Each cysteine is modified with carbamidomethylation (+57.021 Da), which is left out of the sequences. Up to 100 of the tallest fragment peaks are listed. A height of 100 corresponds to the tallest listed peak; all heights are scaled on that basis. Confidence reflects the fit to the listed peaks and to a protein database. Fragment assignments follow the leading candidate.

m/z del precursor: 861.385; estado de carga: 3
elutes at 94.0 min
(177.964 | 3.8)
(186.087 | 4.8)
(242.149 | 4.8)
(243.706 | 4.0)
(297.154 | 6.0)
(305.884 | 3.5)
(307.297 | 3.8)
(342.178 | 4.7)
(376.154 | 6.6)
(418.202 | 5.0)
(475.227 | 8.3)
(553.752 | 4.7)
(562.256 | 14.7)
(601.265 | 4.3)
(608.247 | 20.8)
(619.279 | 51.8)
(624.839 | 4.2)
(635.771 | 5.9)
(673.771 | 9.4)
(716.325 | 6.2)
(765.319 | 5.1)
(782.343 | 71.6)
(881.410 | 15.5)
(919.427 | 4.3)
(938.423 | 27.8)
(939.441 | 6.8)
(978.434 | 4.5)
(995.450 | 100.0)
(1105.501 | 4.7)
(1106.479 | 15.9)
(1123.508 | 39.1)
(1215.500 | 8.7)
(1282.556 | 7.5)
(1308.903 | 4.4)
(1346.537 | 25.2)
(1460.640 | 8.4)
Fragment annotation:
| m/z | ion |
|---|---|
| 186.087 | internal QG |
| 242.149 | internal IQ |
| 342.178 | internal QGGV |
| 376.154 | b3 |
| 418.202 | y4 |
| 475.227 | y5 |
| 553.752 | y12-NH3++ |
| 562.256 | y6 |
| 601.265 | y7-H2O |
| 608.247 | b10++ |
| 619.279 | y7 |
| 673.771 | b11++ |
| 765.319 | y8-NH3 |
| 782.343 | y8 |
| 881.410 | y9 |
| 938.423 | y10 |
| 978.434 | y11-NH3 |
| 995.450 | y11 |
| 1105.501 | y12-H2O |
| 1106.479 | y12-NH3 |
| 1123.508 | y12 |
| 1215.500 | b10 |
| 1346.537 | b11 |
Possible sequences: {"LDM[Oxidation]M[Oxidation]PHLETDMIQGGVYGSGGGER": "high"}
Calculated monoisotopic mass: 2581.1247 Da; Organism: Mus musculus; Observed mass: 2581.133 Da

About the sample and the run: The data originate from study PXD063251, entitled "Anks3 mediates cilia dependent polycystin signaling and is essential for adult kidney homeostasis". The sample was prepared from Mus musculus. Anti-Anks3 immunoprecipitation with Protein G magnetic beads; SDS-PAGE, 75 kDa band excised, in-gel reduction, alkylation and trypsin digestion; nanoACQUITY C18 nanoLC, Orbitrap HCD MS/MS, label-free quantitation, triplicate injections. Conditions of this sample: strain: Pkd1 flox/flox; Pax8rtTA; TetOCre; material: primary kidney cell culture; extract: anti-Anks3 immunoprecipitate, 75 kDa gel band. Proteolysis: trypsin. Instrument: Q Exactive Plus.